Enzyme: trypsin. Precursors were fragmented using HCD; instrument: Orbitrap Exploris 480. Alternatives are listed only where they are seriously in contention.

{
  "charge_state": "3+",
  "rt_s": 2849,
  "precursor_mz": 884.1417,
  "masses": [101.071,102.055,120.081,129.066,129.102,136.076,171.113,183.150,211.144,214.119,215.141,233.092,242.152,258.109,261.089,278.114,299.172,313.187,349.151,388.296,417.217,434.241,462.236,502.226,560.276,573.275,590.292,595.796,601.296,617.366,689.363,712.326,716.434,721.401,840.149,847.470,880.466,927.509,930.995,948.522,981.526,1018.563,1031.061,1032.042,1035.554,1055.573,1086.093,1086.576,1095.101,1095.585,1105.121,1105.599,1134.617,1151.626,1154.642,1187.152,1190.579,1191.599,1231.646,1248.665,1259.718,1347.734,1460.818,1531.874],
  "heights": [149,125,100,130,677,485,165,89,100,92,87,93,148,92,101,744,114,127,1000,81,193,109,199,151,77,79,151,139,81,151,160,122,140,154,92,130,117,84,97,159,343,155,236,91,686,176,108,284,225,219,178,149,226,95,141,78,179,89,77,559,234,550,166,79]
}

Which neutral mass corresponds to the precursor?
2649.403 Da [(m/z − 1.00728) × 3].

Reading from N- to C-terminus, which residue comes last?
Lysine, i.e. K.

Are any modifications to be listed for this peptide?
The answer is no.

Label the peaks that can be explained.
388.296 y3 +LKK; 617.366 y5 +ND; 716.434 y6 +V; 847.470 y7 +M; 948.522 y8 +T; 1035.554 y9 +S; 1134.617 y10 +V; 1248.665 y11 +N; 1347.734 y12 +V; 1460.818 y13 +I; 1531.874 y14 +A; 880.466 y16^2+ +NN; 930.995 y17^2+ +T; 981.526 y18^2+ +T; 1031.061 y19^2+ +V; 1095.101 y20^2+ +Q; 1151.626 y21^2+ +L; 1187.152 y22^2+ +A; 278.114 b2 +YN; 349.151 b3 +A; 462.236 b4 +L; 590.292 b5 +Q; 689.363 b6 +V; 1190.579 b11; 129.102 y1-H2O; 1231.646 y11-NH3; 1086.093 y20-H2O^2+; 1086.576 y20-NH3^2+; 261.089 b2-NH3; 573.275 b5-NH3; 434.241 a4; 214.119 internal VN; 242.152 internal LQ; 299.172 internal NAL; 313.187 internal ALQ; 101.071 immonium Q; 136.076 immonium Y

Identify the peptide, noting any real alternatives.
YNALQVTTNNAIVNVSTMVNDLKK (prob. 0.99)

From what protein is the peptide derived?
Methyl-accepting chemotaxis protein (MCP) (MMP0929, Q6LYQ9, Methanococcus maripaludis), residues 154 to 177.

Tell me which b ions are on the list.
b2, b3, b4, b5, b6 and b11.

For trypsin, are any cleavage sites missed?
The chain stayed uncut after K23, which makes 1.

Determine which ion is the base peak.
The peak at m/z 349.151 is assigned to b3, which represents the first 3 residues (YNA), charge 1+.